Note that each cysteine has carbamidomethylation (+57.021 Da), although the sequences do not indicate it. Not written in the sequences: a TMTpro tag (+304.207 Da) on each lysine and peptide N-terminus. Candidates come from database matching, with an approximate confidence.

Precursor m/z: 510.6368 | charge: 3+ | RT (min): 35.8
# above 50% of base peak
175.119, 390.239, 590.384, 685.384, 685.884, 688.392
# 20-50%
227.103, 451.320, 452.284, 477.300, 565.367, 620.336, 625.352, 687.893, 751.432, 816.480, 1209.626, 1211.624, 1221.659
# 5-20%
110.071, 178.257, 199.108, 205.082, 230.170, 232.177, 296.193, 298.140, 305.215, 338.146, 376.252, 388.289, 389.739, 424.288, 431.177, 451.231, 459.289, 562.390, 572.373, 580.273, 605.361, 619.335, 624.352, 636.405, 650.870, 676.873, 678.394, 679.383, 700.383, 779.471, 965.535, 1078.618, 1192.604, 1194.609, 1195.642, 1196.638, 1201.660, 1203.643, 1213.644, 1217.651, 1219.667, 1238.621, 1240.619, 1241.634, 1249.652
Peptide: FIADGKDR, probability 0.99
PTMs: only the fixed ones
Theoretical neutral mass: 1528.8859 Da
Protein match: Titin (Ttn, A2ASS6)
Protein's organism: Mus musculus
Measured neutral mass: 1528.889 Da
Stretches of unproven order: G5-D7
What each peak is:
175.12  y1
305.22  whole tag
390.24  y4 2+
424.29  a1
452.28  b1
565.37  b2
605.36  int(DGK)
636.41  b3
678.39  b7 2+
751.43  b4
779.47  y4
965.54  y6
1078.62  y7

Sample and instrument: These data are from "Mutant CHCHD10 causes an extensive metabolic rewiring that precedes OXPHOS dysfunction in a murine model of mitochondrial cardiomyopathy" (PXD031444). Biological source: Mus musculus. Protease: trypsin. The instrument in this experiment was Orbitrap Fusion Lumos; ions were fragmented by HCD.